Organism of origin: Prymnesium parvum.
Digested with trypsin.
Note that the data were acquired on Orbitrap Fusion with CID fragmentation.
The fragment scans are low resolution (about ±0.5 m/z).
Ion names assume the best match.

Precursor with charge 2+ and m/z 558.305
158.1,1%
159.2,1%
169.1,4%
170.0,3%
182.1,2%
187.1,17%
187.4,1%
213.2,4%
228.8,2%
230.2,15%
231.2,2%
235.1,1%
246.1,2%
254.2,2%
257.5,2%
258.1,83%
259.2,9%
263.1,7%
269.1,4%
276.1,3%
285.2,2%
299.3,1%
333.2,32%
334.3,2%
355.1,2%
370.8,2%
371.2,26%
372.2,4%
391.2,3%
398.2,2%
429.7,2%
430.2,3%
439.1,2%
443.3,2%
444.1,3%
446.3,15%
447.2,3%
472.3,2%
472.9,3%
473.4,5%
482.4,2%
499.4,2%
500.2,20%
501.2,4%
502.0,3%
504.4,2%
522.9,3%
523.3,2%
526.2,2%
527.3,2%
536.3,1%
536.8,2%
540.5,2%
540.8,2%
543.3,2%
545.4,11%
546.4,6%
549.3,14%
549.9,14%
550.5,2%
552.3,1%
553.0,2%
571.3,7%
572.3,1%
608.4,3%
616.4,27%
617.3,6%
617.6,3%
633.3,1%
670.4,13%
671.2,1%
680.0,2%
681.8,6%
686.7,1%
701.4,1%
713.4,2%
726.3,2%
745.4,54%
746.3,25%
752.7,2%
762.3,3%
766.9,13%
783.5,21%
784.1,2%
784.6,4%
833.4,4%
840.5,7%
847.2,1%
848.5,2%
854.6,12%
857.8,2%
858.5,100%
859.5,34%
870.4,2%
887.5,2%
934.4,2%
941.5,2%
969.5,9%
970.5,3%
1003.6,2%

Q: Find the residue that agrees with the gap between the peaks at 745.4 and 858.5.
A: It works out to 113.1, which fits leucine or isoleucine (L/I) (residue mass 113.1).

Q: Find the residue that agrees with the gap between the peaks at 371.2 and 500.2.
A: The interval measures 129.0 and matches glutamate (E), residue mass 129.0.

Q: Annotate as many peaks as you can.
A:
y2+: 276.1
y3+: 333.2
y4+: 446.3
y5+: 545.4
y6+: 616.4
y7+: 745.4
y8+: 858.5
y9++: 522.9
b2+: 258.1
b3+: 371.2
b4+: 500.2
b5+: 571.3
b6+: 670.4
b7+: 783.5
b9+: 969.5
a2+: 230.2
a5+: 543.3
precursor-H2O++: 549.3
b3+ M+1: 372.2
y4+ M+1: 447.2
b4+ M+1: 501.2
b5+ M+1: 572.3
y6+ M+1: 617.3
b6+ M+1: 671.2
y7+ M+1: 746.3
y8+ M+1: 859.5
b9+ M+1: 970.5

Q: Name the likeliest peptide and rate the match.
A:
  AWIEAVLGEK: secure